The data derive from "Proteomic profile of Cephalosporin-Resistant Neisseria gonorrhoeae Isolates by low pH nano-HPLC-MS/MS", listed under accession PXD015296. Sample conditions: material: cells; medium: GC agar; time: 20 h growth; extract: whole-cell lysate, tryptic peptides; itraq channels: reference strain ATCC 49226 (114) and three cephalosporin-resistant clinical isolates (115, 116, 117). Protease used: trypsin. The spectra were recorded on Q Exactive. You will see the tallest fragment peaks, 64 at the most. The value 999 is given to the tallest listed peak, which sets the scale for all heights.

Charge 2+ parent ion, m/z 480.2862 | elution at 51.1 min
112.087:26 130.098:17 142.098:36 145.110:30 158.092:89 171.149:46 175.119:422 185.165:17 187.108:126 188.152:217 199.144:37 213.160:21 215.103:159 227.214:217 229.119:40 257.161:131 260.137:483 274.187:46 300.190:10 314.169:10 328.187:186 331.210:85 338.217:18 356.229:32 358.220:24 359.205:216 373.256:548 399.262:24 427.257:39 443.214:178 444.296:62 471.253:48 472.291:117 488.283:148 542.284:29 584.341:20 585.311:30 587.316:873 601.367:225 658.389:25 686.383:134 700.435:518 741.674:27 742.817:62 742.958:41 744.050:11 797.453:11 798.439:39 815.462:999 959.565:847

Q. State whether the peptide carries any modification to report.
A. Yep: an iTRAQ 4-plex tag on the N-terminus.

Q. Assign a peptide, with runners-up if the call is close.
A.
  [+144.1021]-DVLDVVR, very strong

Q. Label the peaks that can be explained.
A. immonium R-NH3 (112.09) | cleaved tag (145.11) | y_1-NH3+ (158.09) | VV-CO internal (171.15) | y_1+ (175.12) | VL-CO internal (185.17) | DV-CO internal (187.11) | VV internal (199.14) | VL internal (213.16) | DV internal (215.10) | LD internal (229.12) | y_2-NH3+ (257.16) | b_1+ (260.14) | y_2+ (274.19) | DVV internal (314.17) | VLD internal (328.19) | a_2+ (331.21) | y_3-NH3+ (356.23) | b_2+ (359.21) | y_3+ (373.26) | VLDV internal (427.26) | a_3+ (444.30) | y_4-NH3+ (471.25) | b_3+ (472.29) | y_4+ (488.28) | y_5-NH3+ (584.34) | b_4+ (587.32) | y_5+ (601.37) | a_5+ (658.39) | b_5+ (686.38) | y_6+ (700.44) | p+ (959.57)

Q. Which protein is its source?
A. Tryptophan synthase alpha chain (trpA, Q5F9Y6), residues 78 to 84.

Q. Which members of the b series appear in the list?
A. b1, b2, b3, b4 and b5.